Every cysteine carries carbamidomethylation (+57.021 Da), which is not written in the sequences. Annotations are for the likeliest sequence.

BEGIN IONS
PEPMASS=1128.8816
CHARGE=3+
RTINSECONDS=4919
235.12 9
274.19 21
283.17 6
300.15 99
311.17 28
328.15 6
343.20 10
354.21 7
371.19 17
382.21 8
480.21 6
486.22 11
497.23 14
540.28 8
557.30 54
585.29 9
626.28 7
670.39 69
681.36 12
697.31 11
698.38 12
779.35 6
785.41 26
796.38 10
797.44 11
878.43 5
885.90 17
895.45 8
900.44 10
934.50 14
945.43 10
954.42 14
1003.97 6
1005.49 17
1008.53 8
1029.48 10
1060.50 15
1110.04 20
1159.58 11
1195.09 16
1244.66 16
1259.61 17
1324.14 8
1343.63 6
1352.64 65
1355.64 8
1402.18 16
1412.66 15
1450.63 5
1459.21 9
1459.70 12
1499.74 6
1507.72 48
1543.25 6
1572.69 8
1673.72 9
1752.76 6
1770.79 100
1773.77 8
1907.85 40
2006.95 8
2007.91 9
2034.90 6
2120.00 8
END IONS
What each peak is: {"y2": 274.19, "y5": 557.30, "y6": 670.39, "y7": 785.41, "y8": 900.44, "y9": 1029.48, "y12": 1355.64, "y13": 1412.66, "y14": 1572.69, "y15": 1673.72, "y16": 1770.79, "y16^2": 885.90, "y17": 1907.85, "y17^2": 954.42, "y18^2": 1003.97, "y19": 2120.00, "y19^2": 1060.50, "y20^2": 1110.04, "y21^2": 1159.58, "y22^2": 1195.09, "y23^2": 1259.61, "y24^2": 1324.14, "y25^2": 1352.64, "y26^2": 1402.18, "y27^2": 1459.21, "y28^2": 1507.72, "y29^2": 1543.25, "b3": 300.15, "b4": 371.19, "b7": 681.36, "y5-NH3": 540.28, "y16-H2O": 1752.76, "y17-H2O^2": 945.43, "y25-H2O^2": 1343.63, "a4": 343.20, "internal-HP": 235.12, "internal-PNV": 311.17, "internal-APNV": 382.21, "internal-PNVGE": 497.23, "internal-PNVGEE": 626.28}
Likeliest peptide: ALDAPNVGEEAVVLVHPTCGPTQEDDIPGEVR, 99%
Mods: only the fixed ones
Chemical formula: C144H230N40O52S
Monoisotopic mass: 3383.6303 Da
Mass error: -2.2 ppm
Bonds covered: 24 of 31
Source protein: Sulphate adenylyltransferase catalytic domain-containing protein (PANT1444_LOCUS11597, A0A7S0EPR6)
Protein's organism: Phaeocystis antarctica
Neutral mass: 3383.623 Da
Residues the ladder does not order: A1-D3, P21-Q23, P28-E30, V31-R32

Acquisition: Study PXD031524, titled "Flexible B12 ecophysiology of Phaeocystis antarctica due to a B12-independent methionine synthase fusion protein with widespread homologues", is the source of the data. The material is from Phaeocystis antarctica. The study examines how the Antarctic haptophyte Phaeocystis antarctica responds to a matrix of iron and vitamin B12 conditions, testing whether it requires B12. Cultures were analysed by label-free shotgun proteomics with proteogenomics, which detected a B12-independent methionine synthase fusion protein (MetE-fusion). Tryptic digests of culture proteins; trap and C18 reverse-phase nano-LC (140 min gradient) on a Q Exactive Orbitrap, data-dependent top-10 MS2, label-free. The digestion used trypsin. Note that the instrument was Q Exactive.